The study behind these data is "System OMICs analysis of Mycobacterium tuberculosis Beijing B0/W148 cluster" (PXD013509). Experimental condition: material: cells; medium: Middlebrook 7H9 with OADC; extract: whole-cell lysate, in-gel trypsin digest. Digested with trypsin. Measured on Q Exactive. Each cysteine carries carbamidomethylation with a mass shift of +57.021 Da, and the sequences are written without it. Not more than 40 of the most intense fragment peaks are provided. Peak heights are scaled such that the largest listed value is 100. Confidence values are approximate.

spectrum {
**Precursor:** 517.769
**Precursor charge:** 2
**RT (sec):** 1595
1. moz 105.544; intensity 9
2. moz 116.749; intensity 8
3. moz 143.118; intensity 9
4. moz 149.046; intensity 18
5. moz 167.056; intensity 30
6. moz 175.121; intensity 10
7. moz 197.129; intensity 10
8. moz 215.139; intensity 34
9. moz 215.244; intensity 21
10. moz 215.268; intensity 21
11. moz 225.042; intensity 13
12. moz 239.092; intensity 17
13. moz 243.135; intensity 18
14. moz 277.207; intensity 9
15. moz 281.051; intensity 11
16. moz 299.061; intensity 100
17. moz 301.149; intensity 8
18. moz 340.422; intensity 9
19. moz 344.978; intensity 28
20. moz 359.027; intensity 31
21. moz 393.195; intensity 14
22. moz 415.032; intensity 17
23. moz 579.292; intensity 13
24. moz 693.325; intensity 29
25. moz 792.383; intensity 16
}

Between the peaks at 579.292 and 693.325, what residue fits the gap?
The observed gap, 114.033, agrees with the residue mass of asparagine (N), 114.043.

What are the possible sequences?
ELVNSVSMR
Estimated confidence: confident

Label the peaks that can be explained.
215.139 -> a2, 693.325 -> y6, 243.135 -> b2, 393.195 -> y3, 579.292 -> y5, 175.121 -> y1

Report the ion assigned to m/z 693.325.
The identity of the m/z 693.325 peak is y6: the last 6 residues (NSVSMR), charge 1+.

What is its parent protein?
Fructose-1,6-bisphosphatase class 2 (glpX, P9WN21), residues 70 to 78.

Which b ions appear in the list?
b2.

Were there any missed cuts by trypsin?
No site was missed.